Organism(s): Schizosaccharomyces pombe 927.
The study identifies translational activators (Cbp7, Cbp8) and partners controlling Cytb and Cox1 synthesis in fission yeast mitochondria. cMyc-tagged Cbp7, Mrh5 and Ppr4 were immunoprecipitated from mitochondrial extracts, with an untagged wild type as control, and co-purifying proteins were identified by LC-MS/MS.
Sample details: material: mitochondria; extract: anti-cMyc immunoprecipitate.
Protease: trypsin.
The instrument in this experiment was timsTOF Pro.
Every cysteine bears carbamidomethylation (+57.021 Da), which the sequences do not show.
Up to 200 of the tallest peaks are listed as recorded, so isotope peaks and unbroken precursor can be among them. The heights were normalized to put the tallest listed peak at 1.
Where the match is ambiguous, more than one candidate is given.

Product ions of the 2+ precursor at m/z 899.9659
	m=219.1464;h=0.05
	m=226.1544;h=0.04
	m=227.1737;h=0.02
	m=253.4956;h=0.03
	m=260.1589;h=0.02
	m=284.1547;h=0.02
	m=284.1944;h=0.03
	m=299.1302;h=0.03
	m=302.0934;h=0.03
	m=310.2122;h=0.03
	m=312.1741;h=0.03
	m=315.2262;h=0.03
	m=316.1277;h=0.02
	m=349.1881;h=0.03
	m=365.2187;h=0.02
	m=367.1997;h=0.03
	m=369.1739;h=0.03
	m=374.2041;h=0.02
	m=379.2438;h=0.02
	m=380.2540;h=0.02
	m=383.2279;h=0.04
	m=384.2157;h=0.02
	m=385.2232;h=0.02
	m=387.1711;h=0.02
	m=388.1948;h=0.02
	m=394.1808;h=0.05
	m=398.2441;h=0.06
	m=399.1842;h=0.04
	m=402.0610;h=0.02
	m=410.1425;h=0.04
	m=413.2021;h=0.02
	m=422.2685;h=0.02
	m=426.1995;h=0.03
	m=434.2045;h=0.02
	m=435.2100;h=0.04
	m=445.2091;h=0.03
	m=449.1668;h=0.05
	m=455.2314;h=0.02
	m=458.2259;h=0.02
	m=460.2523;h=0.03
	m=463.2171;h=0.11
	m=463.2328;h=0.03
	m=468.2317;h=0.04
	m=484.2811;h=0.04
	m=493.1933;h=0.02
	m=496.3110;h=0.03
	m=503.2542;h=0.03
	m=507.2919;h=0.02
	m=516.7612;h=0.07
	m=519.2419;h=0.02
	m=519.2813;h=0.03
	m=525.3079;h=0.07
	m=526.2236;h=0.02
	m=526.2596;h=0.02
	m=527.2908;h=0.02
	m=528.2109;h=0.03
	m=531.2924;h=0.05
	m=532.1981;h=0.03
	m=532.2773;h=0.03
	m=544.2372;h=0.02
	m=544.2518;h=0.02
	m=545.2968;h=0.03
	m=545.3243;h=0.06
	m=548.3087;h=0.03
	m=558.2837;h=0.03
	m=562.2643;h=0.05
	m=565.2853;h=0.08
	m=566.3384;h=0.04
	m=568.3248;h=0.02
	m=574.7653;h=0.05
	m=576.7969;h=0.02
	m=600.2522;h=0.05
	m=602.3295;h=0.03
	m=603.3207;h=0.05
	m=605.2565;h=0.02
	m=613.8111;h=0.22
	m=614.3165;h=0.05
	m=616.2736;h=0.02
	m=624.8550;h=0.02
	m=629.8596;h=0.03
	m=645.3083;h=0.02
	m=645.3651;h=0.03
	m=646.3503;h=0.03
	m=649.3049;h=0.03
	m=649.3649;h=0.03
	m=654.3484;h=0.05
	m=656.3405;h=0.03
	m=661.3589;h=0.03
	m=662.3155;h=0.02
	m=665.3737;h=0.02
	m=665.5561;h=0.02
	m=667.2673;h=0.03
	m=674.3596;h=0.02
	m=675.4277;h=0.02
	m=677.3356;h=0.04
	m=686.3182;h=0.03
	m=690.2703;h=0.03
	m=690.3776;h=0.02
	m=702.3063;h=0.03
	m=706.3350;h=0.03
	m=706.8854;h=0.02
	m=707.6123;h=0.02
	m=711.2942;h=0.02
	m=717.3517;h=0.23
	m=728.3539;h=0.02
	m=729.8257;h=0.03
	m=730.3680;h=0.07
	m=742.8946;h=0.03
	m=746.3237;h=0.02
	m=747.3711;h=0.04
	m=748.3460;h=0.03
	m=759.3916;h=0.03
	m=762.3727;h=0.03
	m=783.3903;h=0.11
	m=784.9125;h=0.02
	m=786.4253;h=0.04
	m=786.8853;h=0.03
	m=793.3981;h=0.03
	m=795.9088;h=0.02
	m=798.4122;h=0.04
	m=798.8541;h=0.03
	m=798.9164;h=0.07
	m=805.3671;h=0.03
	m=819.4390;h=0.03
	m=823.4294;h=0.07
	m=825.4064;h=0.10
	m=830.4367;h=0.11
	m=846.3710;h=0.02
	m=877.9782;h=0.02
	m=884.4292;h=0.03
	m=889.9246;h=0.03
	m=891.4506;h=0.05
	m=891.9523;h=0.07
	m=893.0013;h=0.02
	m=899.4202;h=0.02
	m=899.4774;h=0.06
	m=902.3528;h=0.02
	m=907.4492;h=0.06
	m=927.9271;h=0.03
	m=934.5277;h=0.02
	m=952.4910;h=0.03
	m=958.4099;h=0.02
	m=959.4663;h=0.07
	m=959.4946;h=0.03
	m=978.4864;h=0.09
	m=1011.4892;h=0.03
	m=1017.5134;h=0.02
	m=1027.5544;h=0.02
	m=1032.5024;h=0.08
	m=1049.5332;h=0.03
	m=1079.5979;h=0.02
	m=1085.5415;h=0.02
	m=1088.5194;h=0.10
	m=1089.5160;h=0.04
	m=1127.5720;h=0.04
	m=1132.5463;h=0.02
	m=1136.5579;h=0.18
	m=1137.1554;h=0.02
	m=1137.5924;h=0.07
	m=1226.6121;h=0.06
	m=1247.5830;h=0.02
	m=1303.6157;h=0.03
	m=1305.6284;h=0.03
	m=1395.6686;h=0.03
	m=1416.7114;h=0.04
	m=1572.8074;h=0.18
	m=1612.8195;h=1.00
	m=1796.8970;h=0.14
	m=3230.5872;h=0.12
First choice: SVPVLSQEEIDAENLR
Confidence in the match: confident
Alternative assignments: none in contention
Modified residues: none
Chemical formula: C76H127N21O29
Backbone bonds with an ion: 9 of 15
Source protein: Probable coatomer subunit gamma (sec21, P87140)
Residues the ladder does not order: S1-V2, P3-V4, S6-Q7, E13-R16
What each peak is:
531.2924: y4
602.3295: y5
717.3517: y6
830.4367: y7
959.4663: y8
1088.5194: y9
1303.6157: y11
1416.7114: y12
1612.8195: y14
383.2279: b4
496.3110: b5
798.4122: y14-NH3^2+
365.2187: b4-H2O
823.4294: b8-NH3
891.4506: parent-NH3^2+
310.2122: PVL internal
458.2259: LSQE internal
654.3484: PVLSQE internal
798.9164: y14-NH3^2+ M+1
891.9523: parent-NH3^2+ M+1
1089.5160: y9 M+1